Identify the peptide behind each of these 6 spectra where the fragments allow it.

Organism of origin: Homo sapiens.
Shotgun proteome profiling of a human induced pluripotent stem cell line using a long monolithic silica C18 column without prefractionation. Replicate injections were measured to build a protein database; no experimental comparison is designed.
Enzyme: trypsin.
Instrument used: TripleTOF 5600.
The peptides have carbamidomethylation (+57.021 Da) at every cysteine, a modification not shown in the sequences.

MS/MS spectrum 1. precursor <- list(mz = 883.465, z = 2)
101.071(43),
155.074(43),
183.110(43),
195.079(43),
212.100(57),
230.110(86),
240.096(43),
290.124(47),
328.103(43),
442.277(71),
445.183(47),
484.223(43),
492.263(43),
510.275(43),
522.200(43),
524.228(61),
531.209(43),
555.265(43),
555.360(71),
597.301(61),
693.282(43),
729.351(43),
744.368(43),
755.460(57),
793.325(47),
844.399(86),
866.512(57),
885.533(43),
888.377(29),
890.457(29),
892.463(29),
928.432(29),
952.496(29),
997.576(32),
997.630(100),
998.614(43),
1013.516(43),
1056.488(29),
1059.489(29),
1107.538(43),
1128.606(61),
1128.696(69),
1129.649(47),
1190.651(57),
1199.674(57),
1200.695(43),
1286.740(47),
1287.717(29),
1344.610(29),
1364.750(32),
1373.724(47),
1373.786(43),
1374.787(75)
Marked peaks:
  442.277 y4
  555.360 y5 +L
  755.460 y7 +SL
  1199.674 y11
  1373.724 y13 +SS
  230.110 b2 +TQ
  866.512 y8-H2O
  212.100 b2-H2O
  101.071 imm Q
Ranked matches:
1) TQYSSAMLESLLPGIR (90%)

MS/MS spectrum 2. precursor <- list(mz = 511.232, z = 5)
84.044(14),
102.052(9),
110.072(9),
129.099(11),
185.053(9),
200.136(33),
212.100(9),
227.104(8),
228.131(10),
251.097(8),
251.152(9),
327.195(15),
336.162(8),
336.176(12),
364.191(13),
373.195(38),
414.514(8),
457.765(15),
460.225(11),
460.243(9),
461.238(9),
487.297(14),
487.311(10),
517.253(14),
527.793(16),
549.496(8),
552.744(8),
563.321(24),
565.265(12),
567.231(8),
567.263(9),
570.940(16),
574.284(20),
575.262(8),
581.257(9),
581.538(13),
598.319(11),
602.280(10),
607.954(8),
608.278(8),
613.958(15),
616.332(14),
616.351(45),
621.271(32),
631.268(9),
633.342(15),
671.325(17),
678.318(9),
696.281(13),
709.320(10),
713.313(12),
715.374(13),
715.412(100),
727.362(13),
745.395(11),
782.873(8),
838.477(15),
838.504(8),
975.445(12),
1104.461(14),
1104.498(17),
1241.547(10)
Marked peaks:
  460.243 y4
  616.351 y5 +R
  745.395 y6 +E
  373.195 y6 2+
  975.445 y8 +DD
  1104.498 y9 +E
  552.744 y9 2+
  1241.547 y10 +H
  621.271 y10 2+
  414.514 y10 3+
  727.362 y12 2+ +VI
  570.940 y14 3+ +EQ
  613.958 y15 3+ +E
  713.313 b6
  598.319 y5-H2O
  364.191 y6-H2O 2+
  782.873 y13-NH3 2+
  567.231 b5-NH3
  696.281 b6-NH3
  84.044 imm E-H2O
  110.072 imm H
Ranked matches:
1) DNKPEEEEQVIHEDDERPSEK (90%)

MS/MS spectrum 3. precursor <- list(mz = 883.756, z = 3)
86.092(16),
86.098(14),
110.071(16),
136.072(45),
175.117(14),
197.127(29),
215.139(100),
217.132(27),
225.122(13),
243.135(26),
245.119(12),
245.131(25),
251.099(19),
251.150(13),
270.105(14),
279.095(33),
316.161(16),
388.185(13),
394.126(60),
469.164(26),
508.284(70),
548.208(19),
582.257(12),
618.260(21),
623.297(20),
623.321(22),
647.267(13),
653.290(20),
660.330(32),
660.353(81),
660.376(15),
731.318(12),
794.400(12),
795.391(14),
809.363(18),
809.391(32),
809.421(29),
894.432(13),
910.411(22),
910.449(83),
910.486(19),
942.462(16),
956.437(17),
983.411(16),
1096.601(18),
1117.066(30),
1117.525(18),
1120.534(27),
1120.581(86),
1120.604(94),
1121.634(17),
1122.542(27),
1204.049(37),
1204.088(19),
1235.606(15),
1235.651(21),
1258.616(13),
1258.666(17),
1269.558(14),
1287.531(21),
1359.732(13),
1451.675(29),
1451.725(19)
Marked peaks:
  175.117 y1 +R
  508.284 y4 +YVA
  623.321 y5 +D
  809.391 y6 +W
  910.449 y7 +T
  1120.581 y9 +PL
  1235.606 y10 +D
  1451.675 y12 +TD
  1122.542 y19 2+
  1204.049 y20 2+ +Y
  243.135 b2 +EI
  942.462 y16-NH3 2+
  225.122 b2-H2O
  388.185 b3-H2O
  731.318 b6-H2O
  215.139 a2
  394.126 internal-YDD
  86.098 imm L/I
  110.071 imm H
Ranked matches:
1) EIYDDLQALHTDDPLTWDYVAR (90%)

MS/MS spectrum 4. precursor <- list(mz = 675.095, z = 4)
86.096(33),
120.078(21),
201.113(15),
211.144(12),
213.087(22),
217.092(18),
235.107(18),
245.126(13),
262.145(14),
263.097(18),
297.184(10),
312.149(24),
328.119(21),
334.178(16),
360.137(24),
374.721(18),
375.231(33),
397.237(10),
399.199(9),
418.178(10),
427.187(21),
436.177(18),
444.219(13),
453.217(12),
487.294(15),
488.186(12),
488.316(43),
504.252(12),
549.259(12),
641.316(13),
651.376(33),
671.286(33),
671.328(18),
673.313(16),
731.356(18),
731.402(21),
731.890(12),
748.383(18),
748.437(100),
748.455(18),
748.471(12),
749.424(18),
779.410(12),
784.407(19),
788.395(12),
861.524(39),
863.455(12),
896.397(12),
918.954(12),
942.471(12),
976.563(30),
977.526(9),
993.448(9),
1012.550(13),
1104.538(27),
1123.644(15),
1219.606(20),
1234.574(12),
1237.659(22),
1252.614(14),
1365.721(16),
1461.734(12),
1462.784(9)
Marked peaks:
  375.231 y3 +ISR
  488.316 y4 +L
  651.376 y5 +Y
  748.437 y6 +P
  374.721 y6 2+
  861.524 y7 +L
  976.563 y8 +D
  1237.659 y10 +NF
  1365.721 y11 +Q
  942.471 b9
  245.126 y2-NH3
  731.402 y6-NH3
  427.187 internal-DPDV
  487.294 internal-LPYL
  86.096 imm L/I
Ranked matches:
1) IMDPDVITGYNIQNFDLPYLISR (90%)

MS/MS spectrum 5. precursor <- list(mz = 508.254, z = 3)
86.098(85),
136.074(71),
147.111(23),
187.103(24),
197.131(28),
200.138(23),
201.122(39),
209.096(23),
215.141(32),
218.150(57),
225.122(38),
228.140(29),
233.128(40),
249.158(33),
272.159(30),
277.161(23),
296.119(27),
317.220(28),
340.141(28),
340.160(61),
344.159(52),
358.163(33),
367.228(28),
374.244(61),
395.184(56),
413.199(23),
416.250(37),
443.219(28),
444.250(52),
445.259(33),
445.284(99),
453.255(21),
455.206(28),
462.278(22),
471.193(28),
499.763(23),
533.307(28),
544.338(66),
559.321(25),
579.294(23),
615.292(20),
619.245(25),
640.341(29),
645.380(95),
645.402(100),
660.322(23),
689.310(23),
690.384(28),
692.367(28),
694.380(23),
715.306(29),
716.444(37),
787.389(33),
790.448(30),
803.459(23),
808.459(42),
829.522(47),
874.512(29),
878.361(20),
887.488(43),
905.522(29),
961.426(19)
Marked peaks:
  147.111 y1 +K
  218.150 y2 +A
  317.220 y3 +V
  374.244 y4 +G
  445.284 y5 +A
  544.338 y6 +V
  645.402 y7 +T
  808.459 y8 +Y
  905.522 y9 +P
  453.255 y9 2+
  358.163 b3 +ELD
  715.306 b6 +MEP
  878.361 b7 +Y
  201.122 y2-NH3
  790.448 y8-H2O
  887.488 y9-H2O
  444.250 y9-H2O 2+
  225.122 b2-H2O
  471.193 b4-H2O
  215.141 a2
  86.098 imm L/I
  136.074 imm Y
Ranked matches:
1) ELDMEPYTVAGVAK (99%)

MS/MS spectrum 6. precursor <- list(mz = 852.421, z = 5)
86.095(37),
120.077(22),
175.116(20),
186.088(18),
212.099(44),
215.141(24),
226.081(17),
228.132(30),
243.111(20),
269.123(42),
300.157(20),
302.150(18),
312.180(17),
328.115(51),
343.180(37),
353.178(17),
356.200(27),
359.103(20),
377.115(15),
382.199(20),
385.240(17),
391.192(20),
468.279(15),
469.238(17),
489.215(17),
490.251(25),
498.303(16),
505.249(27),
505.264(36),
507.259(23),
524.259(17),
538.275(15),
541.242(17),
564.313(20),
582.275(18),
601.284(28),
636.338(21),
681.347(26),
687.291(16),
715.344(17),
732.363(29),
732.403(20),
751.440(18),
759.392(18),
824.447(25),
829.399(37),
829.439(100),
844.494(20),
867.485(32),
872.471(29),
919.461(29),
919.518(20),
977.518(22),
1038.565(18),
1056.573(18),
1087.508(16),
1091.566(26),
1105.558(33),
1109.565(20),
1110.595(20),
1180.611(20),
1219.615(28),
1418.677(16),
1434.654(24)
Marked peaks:
  175.116 y1 +R
  505.249 y4 +GSW
  732.363 y6 +NI
  829.439 y7 +P
  1105.558 y9 +EF
  1434.654 y12 +NTN
  186.088 b2 +AN
  867.485 b9
  715.344 y6-NH3
  1087.508 y9-H2O
  601.284 y10-H2O 2+
  269.123 b3-H2O
  382.199 b4-H2O
  977.518 b10-H2O
  1091.566 b11-H2O
  469.238 internal-PNIGS
  86.095 imm L/I
  120.077 imm F
Ranked matches:
1) ANTLGPTLVQNLPSSVQTVCESWNNINTNEFPNIGSWR (60%)